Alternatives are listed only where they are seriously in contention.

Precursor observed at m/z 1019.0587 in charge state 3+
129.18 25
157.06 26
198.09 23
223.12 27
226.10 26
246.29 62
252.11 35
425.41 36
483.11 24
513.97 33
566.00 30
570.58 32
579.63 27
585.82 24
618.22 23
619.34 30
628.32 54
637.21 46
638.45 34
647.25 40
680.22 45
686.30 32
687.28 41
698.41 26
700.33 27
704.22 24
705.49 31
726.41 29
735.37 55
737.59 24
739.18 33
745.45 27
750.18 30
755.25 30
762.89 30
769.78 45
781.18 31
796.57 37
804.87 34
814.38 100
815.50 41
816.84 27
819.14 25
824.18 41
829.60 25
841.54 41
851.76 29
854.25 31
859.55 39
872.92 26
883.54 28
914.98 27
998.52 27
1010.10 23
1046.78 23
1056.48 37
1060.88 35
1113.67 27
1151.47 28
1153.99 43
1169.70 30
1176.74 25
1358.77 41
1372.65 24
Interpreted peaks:
| m/z | ion |
|---|---|
| 246.29 | y2 |
| 618.22 | y5 |
| 700.33 | y6-NH3 |
| 704.22 | b6 |
| 814.38 | y7 |
| 815.50 | y7 M+1 |
| 851.76 | b22+++ |
| 883.54 | y8-H3PO4 |
| 998.52 | y9-H3PO4 |
| 1113.67 | y10-H3PO4 |
| 1176.74 | y20++ |
| 1358.77 | y11 |
| 1372.65 | b12 |
Potential peptides:
  ESVHNHS(+79.97)DGDDVDIPM(+15.99)DDS(+79.97)PVNEEAR (confidence 60%)
  ES(+79.97)VHNHSDGDDVDIPM(+15.99)DDS(+79.97)PVNEEAR (confidence 25%)
These differ only in where the modification sits.
Protein: Serine/arginine (SR)-type shuttling mRNA binding protein HRB1 (HRB1, P38922) | Residues: 337-362 | Taxon: Saccharomyces cerevisiae

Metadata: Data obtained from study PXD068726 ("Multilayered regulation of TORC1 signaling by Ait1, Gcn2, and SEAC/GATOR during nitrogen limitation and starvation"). The specimen is from Saccharomyces cerevisiae. Digested with trypsin. The measurements were made on Orbitrap Fusion Lumos. Fragment masses are of low resolution, good to about 0.5 m/z.